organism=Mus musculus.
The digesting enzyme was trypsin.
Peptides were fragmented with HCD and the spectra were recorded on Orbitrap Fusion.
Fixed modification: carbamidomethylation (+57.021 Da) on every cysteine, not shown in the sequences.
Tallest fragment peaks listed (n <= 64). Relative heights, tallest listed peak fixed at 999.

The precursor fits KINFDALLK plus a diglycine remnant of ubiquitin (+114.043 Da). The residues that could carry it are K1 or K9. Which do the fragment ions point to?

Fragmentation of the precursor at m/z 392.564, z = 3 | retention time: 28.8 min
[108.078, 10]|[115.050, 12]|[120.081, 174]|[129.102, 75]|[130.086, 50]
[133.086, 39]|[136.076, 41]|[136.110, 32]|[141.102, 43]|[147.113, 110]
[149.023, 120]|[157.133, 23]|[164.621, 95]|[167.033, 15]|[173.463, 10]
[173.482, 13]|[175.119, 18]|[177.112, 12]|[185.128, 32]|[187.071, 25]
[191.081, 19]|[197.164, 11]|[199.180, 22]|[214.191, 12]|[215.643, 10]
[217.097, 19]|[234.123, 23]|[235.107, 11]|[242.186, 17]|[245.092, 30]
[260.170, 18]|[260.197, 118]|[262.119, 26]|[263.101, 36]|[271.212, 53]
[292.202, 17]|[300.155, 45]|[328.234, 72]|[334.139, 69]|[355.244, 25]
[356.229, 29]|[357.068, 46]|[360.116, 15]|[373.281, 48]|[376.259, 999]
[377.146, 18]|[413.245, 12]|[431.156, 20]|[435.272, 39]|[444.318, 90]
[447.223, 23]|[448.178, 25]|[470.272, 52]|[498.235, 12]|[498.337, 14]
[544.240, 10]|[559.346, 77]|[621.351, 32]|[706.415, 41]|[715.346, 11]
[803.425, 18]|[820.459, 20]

Position of the modification: K1. Written out: K(gg)INFDALLK. On the basis of y1+ at 147.113, y2+ at 260.197 and y4+ at 444.318, the site that fits is K1, not K9.

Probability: 99%
Labelled peaks: 147.113 [y1+] | 260.197 [y2+] | 373.281 [y3+] | 444.318 [y4+] | 559.346 [y5+] | 706.415 [y6+] | 820.459 [y7+] | 356.229 [b2+] | 470.272 [b3+] | 129.102 [y1-H2O+] | 130.086 [y1-NH3+] | 242.186 [y2-H2O+] | 803.425 [y7-NH3+] | 715.346 [b5-NH3+] | 328.234 [a2+] | 300.155 [int(DAL)] | 334.139 [int(FDA)] | 377.146 [int(NFD)] | 447.223 [int(FDAL)] | 120.081 [F immonium]